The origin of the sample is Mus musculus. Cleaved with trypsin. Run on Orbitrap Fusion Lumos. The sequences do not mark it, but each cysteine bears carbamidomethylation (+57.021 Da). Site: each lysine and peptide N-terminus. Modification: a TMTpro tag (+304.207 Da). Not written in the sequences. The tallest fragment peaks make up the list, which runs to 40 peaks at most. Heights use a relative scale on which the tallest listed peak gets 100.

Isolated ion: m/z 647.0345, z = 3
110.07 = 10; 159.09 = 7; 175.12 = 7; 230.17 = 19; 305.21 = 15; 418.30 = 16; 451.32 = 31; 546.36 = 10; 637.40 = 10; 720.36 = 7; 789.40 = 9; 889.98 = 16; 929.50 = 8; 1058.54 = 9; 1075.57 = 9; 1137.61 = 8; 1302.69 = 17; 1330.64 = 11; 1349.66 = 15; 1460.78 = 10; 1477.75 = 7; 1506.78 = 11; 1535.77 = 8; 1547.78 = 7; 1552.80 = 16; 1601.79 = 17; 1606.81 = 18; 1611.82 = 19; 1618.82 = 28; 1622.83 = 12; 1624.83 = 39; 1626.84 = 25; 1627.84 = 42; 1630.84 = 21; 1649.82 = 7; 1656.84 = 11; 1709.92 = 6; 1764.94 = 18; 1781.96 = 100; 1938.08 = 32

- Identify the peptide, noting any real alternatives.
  {"IQERDELNWK": 0.99}

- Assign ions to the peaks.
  {"159.09": "W immonium", "305.21": "whole tag", "418.30": "b1", "451.32": "y1", "546.36": "b2", "637.40": "y2", "929.50": "b5-NH3", "1058.54": "b6-NH3", "1075.57": "b6", "1302.69": "b8"}

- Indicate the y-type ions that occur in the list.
  y1 and y2.

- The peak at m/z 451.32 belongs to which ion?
  The ion at m/z 451.32 is y1, corresponding to the last residue (K), charge 1+.

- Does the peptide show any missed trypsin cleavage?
  The sequence shows 1: after R4.